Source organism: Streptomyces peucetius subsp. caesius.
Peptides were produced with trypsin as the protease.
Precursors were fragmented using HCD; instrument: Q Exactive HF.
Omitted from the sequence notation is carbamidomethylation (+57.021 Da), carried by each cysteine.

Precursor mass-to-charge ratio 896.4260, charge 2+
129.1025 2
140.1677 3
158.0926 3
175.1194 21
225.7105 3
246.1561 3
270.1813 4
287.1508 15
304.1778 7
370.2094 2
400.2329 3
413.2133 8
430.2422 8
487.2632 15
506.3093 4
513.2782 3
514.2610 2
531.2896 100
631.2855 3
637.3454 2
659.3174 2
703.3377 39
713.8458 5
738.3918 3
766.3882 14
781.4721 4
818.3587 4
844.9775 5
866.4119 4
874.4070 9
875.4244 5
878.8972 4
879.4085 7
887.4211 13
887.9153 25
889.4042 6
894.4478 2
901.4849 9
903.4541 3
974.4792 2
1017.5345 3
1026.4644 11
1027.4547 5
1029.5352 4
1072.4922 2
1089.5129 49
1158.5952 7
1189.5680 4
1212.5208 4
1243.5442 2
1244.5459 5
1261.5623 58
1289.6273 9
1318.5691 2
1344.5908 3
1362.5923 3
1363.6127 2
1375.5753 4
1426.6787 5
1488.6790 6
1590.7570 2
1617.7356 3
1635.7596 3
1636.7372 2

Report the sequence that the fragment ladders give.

Precursor neutral mass is 1790.837 Da (m/z 896.4260, charge state 2+).

y series | from C-terminus | start H2O + H+ (19.018):
y1 175.1194: +156.1016 = R
y2 246.1561: +71.0367 = A
y4 430.2422: +184.0861 = a gap (could be P + S, in either order)
y5 531.2896: +101.0474 = T
y7 703.3377: +172.0481 = a gap (could be D + G, in either order)
y8 818.3587: +115.0210 = D
y9 889.4042: +71.0455 = A
y10 1026.4644: +137.0602 = H
y12 1212.5208: +186.0564 = a gap (could be A + D, or E + G, in either order)
y13 1375.5753: +163.0545 = Y
y14 1488.6790: +113.1037 = L/I
Beyond the last y ion, up to the whole peptide (MH+): 303.17 = a gap (could be F + R, in either order)

In the b series, reading runs from the N-terminus and begins at a proton (1.007):
b2 304.1778: +303.1705 = a gap (could be F + R, in either order)
b ion 637.3454: +333.1676 = a gap (could be F + W, in either order)
b ion 766.3882: +129.0428 = E
b ion 903.4541: +137.0659 = H
b ion 974.4792: +71.0251 = A
b ion 1089.5129: +115.0337 = D
b ion 1261.5623: +172.0494 = a gap (could be D + G, in either order)
b ion 1362.5923: +101.0300 = T

The complement of y 1212.5208 lies 57.01 from b 637.3454: G

Sequence with mass gaps: [gap 303.1705]LYGEHAD[gap 172.0494]T[gap 184.0861]AR. Mass does not tell L from I, so L stands for either.

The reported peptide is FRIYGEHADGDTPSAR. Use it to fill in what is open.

303.1705 = FR (calculated 303.170)
172.0494 = GD (calculated 172.048)
184.0861 = PS (calculated 184.085)
Calculated mass 1790.834 Da; observed 1790.837 Da.

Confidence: 0.99
Matched peaks: 158.0926 = y_1-NH3 | 175.1194 = y_1 | 246.1561 = y_2 | 287.1508 = b_2-NH3 | 304.1778 = b_2 | 400.2329 = b_3-NH3 | 413.2133 = y_4-NH3 | 430.2422 = y_4 | 513.2782 = y_5-H2O | 514.2610 = y_5-NH3 | 531.2896 = y_5 | 631.2855 = b_11++ | 637.3454 = b_5 | 703.3377 = y_7 | 738.3918 = a_6 | 766.3882 = b_6 | 818.3587 = y_8 | 887.4211 = precursor-H2O++ | 887.9153 = precursor-NH3++ | 889.4042 = y_9 | 903.4541 = b_7 | 974.4792 = b_8 | 1026.4644 = y_10 | 1072.4922 = b_9-NH3 | 1089.5129 = b_9 | 1212.5208 = y_12 | 1243.5442 = b_11-H2O | 1244.5459 = b_11-NH3 | 1261.5623 = b_11 | 1344.5908 = b_12-H2O | 1362.5923 = b_12 | 1375.5753 = y_13 | 1488.6790 = y_14 | 1617.7356 = b_15